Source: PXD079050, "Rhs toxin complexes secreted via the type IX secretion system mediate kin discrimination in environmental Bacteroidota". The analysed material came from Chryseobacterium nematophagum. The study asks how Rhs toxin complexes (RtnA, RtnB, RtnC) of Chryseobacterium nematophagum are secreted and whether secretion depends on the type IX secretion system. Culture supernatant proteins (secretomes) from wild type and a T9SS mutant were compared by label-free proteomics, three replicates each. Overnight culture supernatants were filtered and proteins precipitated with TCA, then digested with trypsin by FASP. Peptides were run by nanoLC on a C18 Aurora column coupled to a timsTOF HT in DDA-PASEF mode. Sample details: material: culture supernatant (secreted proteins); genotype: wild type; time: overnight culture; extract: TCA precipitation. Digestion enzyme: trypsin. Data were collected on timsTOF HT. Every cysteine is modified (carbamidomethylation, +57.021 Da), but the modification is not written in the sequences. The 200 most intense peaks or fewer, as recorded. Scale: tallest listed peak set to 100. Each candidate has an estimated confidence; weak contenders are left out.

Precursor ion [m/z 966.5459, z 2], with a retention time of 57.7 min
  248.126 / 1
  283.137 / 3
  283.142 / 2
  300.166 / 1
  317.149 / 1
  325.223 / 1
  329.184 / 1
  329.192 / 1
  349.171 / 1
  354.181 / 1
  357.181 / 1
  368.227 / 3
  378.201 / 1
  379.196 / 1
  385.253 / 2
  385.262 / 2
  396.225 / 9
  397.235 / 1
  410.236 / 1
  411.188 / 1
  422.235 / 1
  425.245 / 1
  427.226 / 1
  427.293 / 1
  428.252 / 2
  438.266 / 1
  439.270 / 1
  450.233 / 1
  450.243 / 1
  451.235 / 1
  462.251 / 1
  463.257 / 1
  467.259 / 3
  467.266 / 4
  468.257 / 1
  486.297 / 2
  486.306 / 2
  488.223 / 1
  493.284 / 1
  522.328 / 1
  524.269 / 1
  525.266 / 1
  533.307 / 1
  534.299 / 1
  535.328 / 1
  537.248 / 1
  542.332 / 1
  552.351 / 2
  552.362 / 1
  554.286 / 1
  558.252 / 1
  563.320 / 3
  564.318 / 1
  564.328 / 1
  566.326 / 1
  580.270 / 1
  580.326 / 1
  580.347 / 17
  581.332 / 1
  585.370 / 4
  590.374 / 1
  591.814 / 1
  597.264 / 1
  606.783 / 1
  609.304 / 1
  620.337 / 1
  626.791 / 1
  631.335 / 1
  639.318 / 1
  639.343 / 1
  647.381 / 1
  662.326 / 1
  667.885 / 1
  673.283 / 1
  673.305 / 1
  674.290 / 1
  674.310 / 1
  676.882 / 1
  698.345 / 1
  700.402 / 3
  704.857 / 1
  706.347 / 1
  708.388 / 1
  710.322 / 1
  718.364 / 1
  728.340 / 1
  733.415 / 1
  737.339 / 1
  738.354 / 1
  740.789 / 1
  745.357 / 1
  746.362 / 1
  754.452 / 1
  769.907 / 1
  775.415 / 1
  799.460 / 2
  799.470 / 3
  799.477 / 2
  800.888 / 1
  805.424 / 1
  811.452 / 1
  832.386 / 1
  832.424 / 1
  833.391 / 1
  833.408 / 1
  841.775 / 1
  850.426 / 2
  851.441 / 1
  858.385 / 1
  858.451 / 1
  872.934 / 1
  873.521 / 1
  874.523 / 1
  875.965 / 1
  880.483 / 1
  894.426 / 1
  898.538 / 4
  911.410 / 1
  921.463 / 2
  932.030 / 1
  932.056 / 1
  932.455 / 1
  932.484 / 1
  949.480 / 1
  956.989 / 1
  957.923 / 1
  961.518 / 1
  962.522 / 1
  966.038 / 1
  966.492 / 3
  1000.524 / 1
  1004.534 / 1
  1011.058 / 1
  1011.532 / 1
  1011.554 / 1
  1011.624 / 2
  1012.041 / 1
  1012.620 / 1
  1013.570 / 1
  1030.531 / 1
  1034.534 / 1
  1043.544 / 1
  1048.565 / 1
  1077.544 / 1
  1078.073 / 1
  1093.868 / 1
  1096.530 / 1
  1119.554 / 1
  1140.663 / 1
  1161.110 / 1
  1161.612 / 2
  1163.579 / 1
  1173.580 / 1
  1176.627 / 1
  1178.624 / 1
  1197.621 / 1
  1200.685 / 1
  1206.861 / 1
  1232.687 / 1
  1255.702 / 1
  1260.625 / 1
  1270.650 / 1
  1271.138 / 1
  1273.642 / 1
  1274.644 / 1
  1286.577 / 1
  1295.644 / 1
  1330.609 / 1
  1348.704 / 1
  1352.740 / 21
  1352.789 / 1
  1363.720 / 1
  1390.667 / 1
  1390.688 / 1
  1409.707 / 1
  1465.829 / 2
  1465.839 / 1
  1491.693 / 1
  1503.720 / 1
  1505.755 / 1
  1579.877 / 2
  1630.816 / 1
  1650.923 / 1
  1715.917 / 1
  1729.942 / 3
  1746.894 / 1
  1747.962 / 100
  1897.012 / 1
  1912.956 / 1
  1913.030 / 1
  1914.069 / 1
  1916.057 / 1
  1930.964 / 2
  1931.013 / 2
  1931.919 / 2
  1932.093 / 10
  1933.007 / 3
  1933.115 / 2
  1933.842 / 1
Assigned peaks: 283.142: int PAN | 368.227: y3-NH3 | 385.253: y3 | 396.225: int IPAN | 439.270: a5 | 450.233: b5-NH3 | 467.259: b5 | 486.306: y4 | 552.351: a6 | 554.286: int PDEIV | 563.320: b6-NH3 | 564.318: b6-NH3 M+1 | 564.328: b6-NH3 M+1 | 580.347: b6 | 585.370: y5 | 676.882: y12++ | 700.402: y6 | 733.415: y13++ | 799.470: y7 | 898.538: y8 | 921.463: b9 | 1011.624: y9 | 1012.620: y9 M+1 | 1140.663: y10 | 1232.687: b12 | 1255.702: y11 | 1352.740: y12 | 1465.829: y13 | 1579.877: y14 | 1650.923: y15 | 1729.942: y16-H2O | 1747.962: y16 | 1932.093: precursor
Proposed peptide: AIPANLPDEIVVDVTPLR
Confidence: firm, 99%
PTMs: none
Elemental formula: C87H146N22O27
Calculated mass: 1931.0728 Da
Intensity explained: 66%
From protein: Large ribosomal subunit protein bL25 (rplY, A0A3M7TBM1)
Protein's organism: Chryseobacterium nematophagum
Residues whose order the peaks leave open: A1-I2, P16-R18
Probable second peptide in the scan: NTLVLDTEYAYIALSDK [z=2] - 329.184: b3 | 349.171: y3 | 428.252: b4 | 880.483: y8 | 1043.544: y9 | 1273.642: y11